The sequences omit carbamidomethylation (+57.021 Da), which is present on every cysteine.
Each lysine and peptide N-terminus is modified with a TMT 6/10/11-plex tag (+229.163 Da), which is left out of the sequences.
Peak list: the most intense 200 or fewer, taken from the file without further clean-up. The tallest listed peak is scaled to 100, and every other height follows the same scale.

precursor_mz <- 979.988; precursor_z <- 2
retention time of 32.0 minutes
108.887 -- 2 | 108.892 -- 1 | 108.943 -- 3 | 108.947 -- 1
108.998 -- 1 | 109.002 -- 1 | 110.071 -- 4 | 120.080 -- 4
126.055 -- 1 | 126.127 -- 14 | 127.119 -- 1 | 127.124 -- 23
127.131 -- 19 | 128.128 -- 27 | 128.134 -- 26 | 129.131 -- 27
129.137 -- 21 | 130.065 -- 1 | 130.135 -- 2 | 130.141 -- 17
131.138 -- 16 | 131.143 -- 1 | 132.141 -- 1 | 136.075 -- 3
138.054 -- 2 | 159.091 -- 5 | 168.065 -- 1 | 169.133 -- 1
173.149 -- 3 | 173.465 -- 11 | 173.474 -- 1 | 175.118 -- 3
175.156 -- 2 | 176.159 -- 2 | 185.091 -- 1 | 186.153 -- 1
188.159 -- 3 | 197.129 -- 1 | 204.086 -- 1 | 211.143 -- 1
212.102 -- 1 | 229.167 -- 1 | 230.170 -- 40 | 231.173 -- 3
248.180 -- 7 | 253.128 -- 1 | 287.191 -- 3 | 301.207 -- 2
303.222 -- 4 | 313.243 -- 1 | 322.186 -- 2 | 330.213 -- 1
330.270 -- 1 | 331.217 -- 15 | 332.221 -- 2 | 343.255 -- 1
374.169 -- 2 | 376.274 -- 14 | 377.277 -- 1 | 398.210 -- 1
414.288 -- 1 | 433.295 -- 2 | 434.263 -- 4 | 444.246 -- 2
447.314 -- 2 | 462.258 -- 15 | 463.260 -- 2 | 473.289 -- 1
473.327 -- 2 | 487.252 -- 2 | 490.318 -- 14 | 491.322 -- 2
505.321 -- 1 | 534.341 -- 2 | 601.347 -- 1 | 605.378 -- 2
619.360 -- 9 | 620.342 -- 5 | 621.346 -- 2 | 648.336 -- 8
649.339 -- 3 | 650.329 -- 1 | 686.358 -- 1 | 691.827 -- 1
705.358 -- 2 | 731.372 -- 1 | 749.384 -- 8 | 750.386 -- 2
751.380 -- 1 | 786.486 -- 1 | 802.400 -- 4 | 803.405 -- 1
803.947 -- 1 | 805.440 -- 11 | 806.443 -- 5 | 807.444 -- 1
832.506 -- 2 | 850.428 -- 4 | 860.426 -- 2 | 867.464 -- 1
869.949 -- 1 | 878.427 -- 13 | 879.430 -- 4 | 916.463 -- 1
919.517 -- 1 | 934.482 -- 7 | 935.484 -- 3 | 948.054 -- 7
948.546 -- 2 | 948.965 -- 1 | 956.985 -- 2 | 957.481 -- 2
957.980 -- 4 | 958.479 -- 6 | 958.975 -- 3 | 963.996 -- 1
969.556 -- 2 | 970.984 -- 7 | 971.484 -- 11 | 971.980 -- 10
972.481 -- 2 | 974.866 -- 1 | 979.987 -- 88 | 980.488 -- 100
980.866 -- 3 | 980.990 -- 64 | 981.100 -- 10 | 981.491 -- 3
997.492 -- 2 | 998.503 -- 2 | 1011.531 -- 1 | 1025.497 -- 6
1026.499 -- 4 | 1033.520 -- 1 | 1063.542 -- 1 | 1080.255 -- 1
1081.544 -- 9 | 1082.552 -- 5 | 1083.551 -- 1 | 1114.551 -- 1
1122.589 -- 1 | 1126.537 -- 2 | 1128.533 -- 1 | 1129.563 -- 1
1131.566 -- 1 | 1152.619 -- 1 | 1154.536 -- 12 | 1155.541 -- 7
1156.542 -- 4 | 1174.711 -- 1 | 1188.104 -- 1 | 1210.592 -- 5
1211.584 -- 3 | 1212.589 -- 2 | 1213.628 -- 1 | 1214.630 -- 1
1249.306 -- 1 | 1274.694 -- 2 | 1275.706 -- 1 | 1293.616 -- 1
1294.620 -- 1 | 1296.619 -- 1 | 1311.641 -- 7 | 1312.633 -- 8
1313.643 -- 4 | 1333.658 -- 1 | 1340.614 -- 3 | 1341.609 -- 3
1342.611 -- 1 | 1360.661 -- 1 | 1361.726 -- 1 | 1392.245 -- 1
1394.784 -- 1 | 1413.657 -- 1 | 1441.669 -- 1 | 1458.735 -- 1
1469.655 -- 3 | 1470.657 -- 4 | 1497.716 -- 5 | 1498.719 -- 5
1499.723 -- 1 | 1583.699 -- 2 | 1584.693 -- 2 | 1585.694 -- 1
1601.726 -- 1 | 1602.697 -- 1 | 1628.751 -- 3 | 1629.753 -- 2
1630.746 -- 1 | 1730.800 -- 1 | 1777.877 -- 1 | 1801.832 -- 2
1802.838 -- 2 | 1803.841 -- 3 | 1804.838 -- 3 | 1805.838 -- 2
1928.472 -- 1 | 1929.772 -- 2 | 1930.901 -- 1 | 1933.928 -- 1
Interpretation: TMWTEFEWENK, 0.99
PTMs: only the fixed ones | Formula: C85[13C]8H133N17[15N]2O25S | Calculated monoisotopic mass: 1957.9650 Da | Bonds covered: 10 of 10 | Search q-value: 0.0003 | Protein match: Coatomer subunit beta (CTHT_0034860, G0S6G7) | Position in protein: 851-861
Fragment matches: precursor++ isotope at 980.488 | precursor++ at 979.987 | precursor++ 2nd isotope at 980.990 | intact tag at 230.170 | tag reporter at 128.128 | tag reporter at 129.131 | tag reporter at 128.134 | tag reporter at 127.124 | tag reporter at 129.137 | tag reporter at 127.131 | tag reporter at 130.141 | tag reporter at 131.138 | b1 at 331.217 | b2 at 462.258 | y2 at 490.318 | tag reporter at 126.127 | y1 at 376.274 | b5 at 878.427 | b7 at 1154.536 | y4 at 805.440 | precursor-H2O++ isotope at 971.484 | precursor-H2O++ 2nd isotope at 971.980 | y6 at 1081.544 | y3 at 619.360 | b3 at 648.336 | b4 at 749.384 | y8 at 1311.641 | precursor-H2O++ at 970.984 | b7 isotope at 1155.541 | y5 at 934.482 | b6 at 1025.497 | y7 at 1210.592 | y9 isotope at 1498.719 | a3 at 620.342 | immonium W at 159.091 | y9 at 1497.716 | y6 isotope at 1082.552 | y4 isotope at 806.443 | b5 isotope at 879.430 | a1 at 303.222 | a2 at 434.263 | b6 isotope at 1026.499 | b9 isotope at 1470.657 | a5 at 850.428 | b7 2nd isotope at 1156.542 | immonium F at 120.080 | intact tag isotope at 231.173 | y10 at 1628.751 | b9 at 1469.655 | b8 at 1340.614 | precursor++ 3rd isotope at 981.491 | y5 isotope at 935.484 | b8 isotope at 1341.609 | b3 isotope at 649.339 | b2 isotope at 463.260 | a6 isotope at 998.503 | y2 isotope at 491.322 | b4 isotope at 750.386 | tag reporter at 130.135 | y10 isotope at 1629.753 | precursor-H2O++ 3rd isotope at 972.481 | b10 isotope at 1584.693 | a6 at 997.492 | b1 isotope at 332.221 | a7 at 1126.537 | b2-H2O at 444.246 | b10 at 1583.699 | a3 isotope at 621.346 | y2-NH3 at 473.289 | y1 isotope at 377.277 | y9 2nd isotope at 1499.723 | b4-H2O at 731.372 | y6 2nd isotope at 1083.551 | b10 2nd isotope at 1585.694 | tag reporter isotope at 132.141 | y3-H2O at 601.347 | y10 2nd isotope at 1630.746 | y5-H2O at 916.463 | y8-NH3 at 1294.620 | b8 2nd isotope at 1342.611 | tag reporter at 127.119 | y4 2nd isotope at 807.444 | tag reporter at 131.143 | a9 at 1441.669 | y6-H2O at 1063.542

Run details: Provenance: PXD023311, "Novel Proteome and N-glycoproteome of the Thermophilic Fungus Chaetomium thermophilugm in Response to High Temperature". Species of origin: Thermochaetoides thermophila. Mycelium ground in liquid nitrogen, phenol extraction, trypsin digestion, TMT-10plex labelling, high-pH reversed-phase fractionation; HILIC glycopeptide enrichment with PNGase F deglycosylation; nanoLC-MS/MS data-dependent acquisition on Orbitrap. The peptides result from digestion with trypsin. Instrument and fragmentation method: Q Exactive Plus, HCD.